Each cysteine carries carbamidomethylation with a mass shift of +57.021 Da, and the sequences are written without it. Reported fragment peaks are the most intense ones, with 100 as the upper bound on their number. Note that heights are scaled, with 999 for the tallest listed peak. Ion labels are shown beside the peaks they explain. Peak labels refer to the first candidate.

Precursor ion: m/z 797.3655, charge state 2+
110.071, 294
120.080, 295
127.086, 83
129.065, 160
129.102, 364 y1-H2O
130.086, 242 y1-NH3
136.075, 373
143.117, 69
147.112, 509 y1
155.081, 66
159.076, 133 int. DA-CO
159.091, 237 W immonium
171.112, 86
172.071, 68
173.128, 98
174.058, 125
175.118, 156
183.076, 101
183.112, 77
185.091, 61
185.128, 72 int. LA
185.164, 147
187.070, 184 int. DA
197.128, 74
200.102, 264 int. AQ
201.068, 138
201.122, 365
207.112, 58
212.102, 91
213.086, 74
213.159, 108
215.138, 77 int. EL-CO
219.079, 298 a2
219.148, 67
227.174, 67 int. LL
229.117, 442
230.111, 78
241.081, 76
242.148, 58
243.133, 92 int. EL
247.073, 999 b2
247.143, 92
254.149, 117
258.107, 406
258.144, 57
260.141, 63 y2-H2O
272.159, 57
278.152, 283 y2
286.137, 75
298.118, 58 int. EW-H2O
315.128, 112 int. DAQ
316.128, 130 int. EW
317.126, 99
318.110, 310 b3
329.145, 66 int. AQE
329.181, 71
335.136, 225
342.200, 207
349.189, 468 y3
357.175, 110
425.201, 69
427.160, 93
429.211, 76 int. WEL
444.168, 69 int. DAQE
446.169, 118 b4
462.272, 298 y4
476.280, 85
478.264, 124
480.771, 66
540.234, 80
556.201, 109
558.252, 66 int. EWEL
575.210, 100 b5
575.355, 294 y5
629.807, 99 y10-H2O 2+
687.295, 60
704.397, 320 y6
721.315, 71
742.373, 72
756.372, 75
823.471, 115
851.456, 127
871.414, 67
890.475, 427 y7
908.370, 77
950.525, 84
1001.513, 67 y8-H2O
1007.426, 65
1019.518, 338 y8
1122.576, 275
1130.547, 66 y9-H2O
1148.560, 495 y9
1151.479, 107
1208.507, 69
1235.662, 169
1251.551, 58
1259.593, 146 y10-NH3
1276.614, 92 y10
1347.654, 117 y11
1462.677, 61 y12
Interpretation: MDAQEEWELLAMK - confident
Chemical formula: C69H108N16O23S2; Calculated monoisotopic mass: 1592.7215 Da; Precursor mass error: -3.1 ppm; Cleavages seen: 12 of 12; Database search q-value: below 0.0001; Residues whose order the peaks leave open: none
Another precursor seems to contribute: AGEVLGDVFEVSTIR [z=2] - b2 129.07; y1 175.12; b3 258.11; b4 357.18; y4 476.28; y7 851.46; y8 950.53; y10 1122.58; y11 1235.66

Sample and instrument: Sample: Sparus aurata. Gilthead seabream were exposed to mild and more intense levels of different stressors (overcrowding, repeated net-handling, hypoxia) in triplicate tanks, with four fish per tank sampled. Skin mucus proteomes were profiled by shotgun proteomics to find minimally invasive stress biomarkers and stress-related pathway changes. Sample details: material: skin mucus; treatment: hypoxia. Protease for the digest: trypsin. Acquisition instrument: Q Exactive.